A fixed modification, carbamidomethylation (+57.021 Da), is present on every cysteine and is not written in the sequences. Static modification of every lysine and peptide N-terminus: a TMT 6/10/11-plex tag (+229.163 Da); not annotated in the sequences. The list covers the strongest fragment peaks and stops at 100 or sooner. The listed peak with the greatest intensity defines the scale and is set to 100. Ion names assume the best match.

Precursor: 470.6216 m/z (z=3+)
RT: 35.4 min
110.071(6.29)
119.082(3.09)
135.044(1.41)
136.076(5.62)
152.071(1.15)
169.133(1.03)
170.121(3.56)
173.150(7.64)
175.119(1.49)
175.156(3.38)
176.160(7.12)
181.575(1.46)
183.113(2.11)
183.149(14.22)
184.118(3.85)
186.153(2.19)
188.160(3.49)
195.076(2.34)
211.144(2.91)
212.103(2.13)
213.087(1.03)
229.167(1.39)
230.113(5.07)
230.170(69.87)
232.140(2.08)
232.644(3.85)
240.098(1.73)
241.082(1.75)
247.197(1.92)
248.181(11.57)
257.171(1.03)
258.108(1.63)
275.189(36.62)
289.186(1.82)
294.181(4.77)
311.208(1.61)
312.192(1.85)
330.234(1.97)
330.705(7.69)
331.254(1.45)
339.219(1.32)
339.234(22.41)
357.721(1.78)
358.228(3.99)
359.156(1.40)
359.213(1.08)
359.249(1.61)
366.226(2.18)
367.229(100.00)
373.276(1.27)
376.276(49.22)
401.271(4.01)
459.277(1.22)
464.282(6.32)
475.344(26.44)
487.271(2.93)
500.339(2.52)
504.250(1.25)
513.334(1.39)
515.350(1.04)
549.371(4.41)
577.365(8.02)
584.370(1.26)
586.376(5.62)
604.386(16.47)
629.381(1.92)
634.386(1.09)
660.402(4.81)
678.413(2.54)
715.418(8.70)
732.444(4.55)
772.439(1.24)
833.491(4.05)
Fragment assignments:
ion	m/z
y1 +K	376.276
y2 +V	475.344
y3 +E	604.386
y4 +Q	732.444
y5 +T	833.491
b1 +H	367.229
b1++	184.118
b2 +P	464.282
b2++	232.644
b3 +L	577.365
b3++	289.186
b4 +T	678.413
y1-NH3	359.249
y3-H2O	586.376
y3-NH3++	294.181
y4-NH3	715.418
y4-H2O++	357.721
b4-H2O	660.402
b4-H2O++	330.705
a1	339.234
a3	549.371
internal PL-CO	183.149
internal PL	211.144
internal TQ-H2O	212.103
internal TQ	230.113
internal QE-H2O	240.098
internal QE	258.108
internal PLT	312.192
internal TQE	359.156
immonium H	110.071
intact tag	230.170
Match: HPLTQEVK (high, 99%)
Modified residues: only the fixed ones
Error: -1.0 ppm
Bond coverage: 7 of 7
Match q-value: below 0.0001
Protein: Small ribosomal subunit protein bS6m (Mrps6, P58064)
Residues the ladder does not order: none

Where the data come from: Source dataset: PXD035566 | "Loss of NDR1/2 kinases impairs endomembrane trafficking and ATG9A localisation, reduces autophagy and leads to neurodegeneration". The sample originates from Mus musculus. Hippocampus lysis, trypsin digestion, TMT 10-plex labelling, pooling, C18 cleanup, sequential TiO2/Fe-NTA phosphoenrichment (flow-through for total proteome), high-pH reversed-phase fractionation; DDA on Orbitrap Eclipse with HCD MS2 or SPS MS3. Sample conditions: strain: C57BL/6J background; material: hippocampus; time: postnatal day 20; extract: total proteome (phospho-enrichment flow-through), high-pH reversed-phase fraction; tmt mix: 5 control and 5 Ndr1/2 double knockout hippocampi; fraction: high-pH fraction 4. Digestion enzyme: trypsin. The peptide ions were fragmented by HCD; the mass spectrometer was Orbitrap Eclipse.